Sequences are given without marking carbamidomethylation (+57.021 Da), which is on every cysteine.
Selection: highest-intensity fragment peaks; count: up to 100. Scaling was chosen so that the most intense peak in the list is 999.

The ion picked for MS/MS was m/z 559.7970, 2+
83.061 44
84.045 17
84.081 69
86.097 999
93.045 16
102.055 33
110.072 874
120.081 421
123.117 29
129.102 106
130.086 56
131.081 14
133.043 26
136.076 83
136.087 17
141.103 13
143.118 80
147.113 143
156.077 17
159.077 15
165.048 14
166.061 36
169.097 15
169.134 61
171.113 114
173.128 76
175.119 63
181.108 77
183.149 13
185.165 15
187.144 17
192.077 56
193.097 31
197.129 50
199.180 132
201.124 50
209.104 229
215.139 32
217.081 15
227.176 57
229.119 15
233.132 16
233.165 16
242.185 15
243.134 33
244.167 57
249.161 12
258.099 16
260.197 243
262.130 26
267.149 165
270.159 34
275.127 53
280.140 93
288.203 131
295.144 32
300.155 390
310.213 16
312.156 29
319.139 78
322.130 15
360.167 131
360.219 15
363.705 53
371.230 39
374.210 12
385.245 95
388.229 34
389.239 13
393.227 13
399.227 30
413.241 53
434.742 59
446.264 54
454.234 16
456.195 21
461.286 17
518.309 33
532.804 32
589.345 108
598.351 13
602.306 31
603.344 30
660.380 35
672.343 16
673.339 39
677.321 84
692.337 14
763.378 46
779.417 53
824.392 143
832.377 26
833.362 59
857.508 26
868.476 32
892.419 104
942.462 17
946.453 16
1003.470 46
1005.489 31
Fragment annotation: 86.097 = imm. L/I | 199.180 = a2 | 288.203 = y2 | 892.419 = y7 | 175.119 = y1 | 227.176 = b2 | 763.378 = y6 | 102.055 = imm. E | 603.344 = y5 | 133.043 = imm. C(cam) | 84.045 = imm. E-H2O
Sequence: ILECLSDIR - 98%
Elemental formula: C47H83N13O16S
Precursor error: -0.6 ppm
Share of listed intensity explained: 22%
Backbone bonds with an ion: 5 of 8
Order taken from the database: L5-D7

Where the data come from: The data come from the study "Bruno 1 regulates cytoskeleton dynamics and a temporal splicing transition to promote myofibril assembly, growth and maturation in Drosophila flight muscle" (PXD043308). The biological material was derived from Drosophila melanogaster. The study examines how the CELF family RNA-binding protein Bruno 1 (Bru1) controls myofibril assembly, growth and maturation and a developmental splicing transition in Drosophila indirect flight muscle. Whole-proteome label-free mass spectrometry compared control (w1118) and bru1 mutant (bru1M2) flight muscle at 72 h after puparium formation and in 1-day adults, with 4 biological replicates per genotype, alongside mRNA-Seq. Experimental condition: material: flight muscle. The proteins underwent trypsin digestion. MS instrument: Q Exactive HF | fragmentation: HCD.